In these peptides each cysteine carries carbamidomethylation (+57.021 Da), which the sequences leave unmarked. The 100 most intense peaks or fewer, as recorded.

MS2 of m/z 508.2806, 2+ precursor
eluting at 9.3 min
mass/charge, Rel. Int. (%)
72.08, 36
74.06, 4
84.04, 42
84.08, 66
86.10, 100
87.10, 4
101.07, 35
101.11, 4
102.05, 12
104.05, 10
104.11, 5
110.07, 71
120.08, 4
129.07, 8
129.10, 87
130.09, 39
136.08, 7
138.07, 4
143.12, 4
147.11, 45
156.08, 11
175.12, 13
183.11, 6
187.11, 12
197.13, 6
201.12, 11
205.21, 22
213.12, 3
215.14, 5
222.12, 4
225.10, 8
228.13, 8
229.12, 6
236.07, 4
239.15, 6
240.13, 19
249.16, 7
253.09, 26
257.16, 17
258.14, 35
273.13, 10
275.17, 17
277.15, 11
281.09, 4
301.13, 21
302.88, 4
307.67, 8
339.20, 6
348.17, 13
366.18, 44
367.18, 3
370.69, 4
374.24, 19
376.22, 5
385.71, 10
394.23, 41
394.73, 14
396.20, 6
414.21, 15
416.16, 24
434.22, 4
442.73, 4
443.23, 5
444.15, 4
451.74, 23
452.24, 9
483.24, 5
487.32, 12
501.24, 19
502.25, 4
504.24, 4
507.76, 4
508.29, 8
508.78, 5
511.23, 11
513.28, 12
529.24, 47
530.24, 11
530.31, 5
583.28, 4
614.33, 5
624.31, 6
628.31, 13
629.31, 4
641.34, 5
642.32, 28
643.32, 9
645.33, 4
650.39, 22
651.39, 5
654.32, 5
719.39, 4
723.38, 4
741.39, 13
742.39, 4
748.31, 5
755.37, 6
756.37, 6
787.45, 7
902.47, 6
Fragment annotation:
immonium V: 72.08
immonium Q-NH3: 84.04
immonium K-NH3: 84.08
immonium L/I: 86.10
immonium L/I+i: 87.10
immonium Q: 101.07
immonium K: 101.11
immonium H: 110.07
y1-H2O: 129.10
y1-NH3: 130.09
immonium Y: 136.08
y1: 147.11
a2: 201.12
int. DH-CO: 225.10
int. VQ: 228.13
b2: 229.12
int. YI-CO: 249.16
int. DH: 253.09
y2-H2O: 257.16
y2-NH3: 258.14
int. HY-CO: 273.13
y2: 275.17
int. YI: 277.15
int. HY: 301.13
b3-H2O: 348.17
b3: 366.18
b3+i: 367.18
y3: 374.24
int. YIV: 376.22
y6-NH3²⁺: 385.71
y6²⁺: 394.23
y6²⁺+i: 394.73
int. HYI: 414.21
int. DHY: 416.16
y7-H2O²⁺: 442.73
y7-NH3²⁺: 443.23
y7²⁺: 451.74
y7²⁺+i: 452.24
y4: 487.32
a4: 501.24
a4+i: 502.25
b4-H2O: 511.23
int. HYIV: 513.28
b4: 529.24
b4+i: 530.24
a5: 614.33
b5-H2O: 624.31
b5: 642.32
b5+i: 643.32
y5: 650.39
y5+i: 651.39
b6-H2O: 723.38
b6: 741.39
b6+i: 742.39
y6: 787.45
y7: 902.47
Putative IDs:
1. IDHYIVQK	99%
Modified residues: none
Explained intensity: 80%
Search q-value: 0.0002
Protein: Titin (Ttn, A2ASS6)
Protein positions: 23376-23383
Taxon: Mus musculus
Precursor neutral mass: 1014.547 Da

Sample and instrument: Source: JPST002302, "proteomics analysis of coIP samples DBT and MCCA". The sample derives from Mus musculus. Sample conditions: genotype: wild type; treatment: anti-MCCA antibody pull-down. Digestion protease: trypsin. Spectra were acquired by HCD fragmentation; the instrument was Q Exactive.